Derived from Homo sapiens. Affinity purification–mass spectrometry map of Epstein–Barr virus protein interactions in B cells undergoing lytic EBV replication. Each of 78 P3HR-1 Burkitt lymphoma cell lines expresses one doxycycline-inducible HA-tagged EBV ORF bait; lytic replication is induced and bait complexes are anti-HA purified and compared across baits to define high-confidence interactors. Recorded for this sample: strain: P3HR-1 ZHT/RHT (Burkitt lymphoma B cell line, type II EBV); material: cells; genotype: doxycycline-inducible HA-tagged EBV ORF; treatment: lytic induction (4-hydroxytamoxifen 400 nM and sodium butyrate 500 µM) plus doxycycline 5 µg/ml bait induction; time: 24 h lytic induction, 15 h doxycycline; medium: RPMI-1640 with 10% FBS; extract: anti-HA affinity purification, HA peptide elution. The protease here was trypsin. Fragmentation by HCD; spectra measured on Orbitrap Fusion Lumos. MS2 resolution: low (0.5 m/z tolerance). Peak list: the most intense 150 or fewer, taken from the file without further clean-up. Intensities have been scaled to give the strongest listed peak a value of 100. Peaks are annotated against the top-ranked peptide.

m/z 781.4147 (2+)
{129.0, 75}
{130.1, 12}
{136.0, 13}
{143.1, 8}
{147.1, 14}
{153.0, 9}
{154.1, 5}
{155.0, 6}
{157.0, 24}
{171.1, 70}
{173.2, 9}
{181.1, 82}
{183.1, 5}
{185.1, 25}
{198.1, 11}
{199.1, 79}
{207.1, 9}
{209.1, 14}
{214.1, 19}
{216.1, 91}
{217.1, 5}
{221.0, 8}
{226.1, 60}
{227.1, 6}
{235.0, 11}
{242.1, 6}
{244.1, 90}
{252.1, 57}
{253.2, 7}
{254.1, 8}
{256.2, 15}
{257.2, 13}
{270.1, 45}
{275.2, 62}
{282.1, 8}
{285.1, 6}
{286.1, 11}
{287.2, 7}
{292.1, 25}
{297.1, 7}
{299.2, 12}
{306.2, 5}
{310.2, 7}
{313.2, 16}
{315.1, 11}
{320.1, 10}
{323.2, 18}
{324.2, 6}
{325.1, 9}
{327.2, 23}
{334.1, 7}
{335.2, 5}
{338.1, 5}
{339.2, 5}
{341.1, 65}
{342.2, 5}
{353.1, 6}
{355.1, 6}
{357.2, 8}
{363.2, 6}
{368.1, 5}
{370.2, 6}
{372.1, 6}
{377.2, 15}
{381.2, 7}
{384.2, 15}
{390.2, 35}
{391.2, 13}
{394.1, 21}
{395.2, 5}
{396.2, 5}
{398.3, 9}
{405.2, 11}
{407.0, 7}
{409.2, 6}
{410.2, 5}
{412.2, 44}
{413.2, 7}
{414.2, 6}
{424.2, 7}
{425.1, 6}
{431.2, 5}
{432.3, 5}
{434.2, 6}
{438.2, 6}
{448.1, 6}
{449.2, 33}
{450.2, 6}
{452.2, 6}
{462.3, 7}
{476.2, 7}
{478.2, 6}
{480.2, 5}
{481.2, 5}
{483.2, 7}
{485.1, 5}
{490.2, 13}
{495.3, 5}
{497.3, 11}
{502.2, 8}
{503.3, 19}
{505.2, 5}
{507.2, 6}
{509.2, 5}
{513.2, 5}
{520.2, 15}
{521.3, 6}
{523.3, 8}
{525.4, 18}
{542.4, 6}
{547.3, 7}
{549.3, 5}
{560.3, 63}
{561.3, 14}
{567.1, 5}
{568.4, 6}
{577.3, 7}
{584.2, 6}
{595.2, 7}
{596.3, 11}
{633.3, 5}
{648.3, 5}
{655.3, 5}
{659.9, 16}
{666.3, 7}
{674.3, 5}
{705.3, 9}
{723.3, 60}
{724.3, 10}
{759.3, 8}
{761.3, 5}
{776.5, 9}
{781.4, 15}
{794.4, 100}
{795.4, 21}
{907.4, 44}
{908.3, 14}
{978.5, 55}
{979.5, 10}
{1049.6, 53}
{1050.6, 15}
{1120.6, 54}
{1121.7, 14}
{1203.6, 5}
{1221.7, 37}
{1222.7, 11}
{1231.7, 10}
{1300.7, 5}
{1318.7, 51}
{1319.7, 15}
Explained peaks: y1-H2O+ 129.0, y1+ 147.1, a2+ 198.1, b2-NH3+ 209.1, b2+ 226.1, y2+ 244.1, b3+ 323.2, y3+ 341.1, y4+ 412.2, y4+ isotope 413.2, a4+ 424.2, b4-H2O+ 434.2, b4+ 452.2, a5+ 495.3, b5-H2O+ 505.2, y5+ 509.2, y10++ 520.2, b5+ 523.3, b13++ or y13-H2O++ 659.9, b9-H2O+ 907.4, b9-H2O+ isotope 908.3, b12-H2O+ 1203.6, b12+ 1221.7, b13-H2O+ 1300.7, b13+ 1318.7, b13+ isotope 1319.7
Match: QPPEADSLSKPAPPK
Confidence in the match: very likely, 85%
Next best: PQPEADSLSKPAPPK (long shot, 10%)
Error: +0.0 ppm
Intensity explained: 25%
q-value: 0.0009
Protein match: Protein piccolo (PCLO, Q9Y6V0)
Protein positions: 722-736
Taxon: Homo sapiens
Measured neutral mass: 1560.815 Da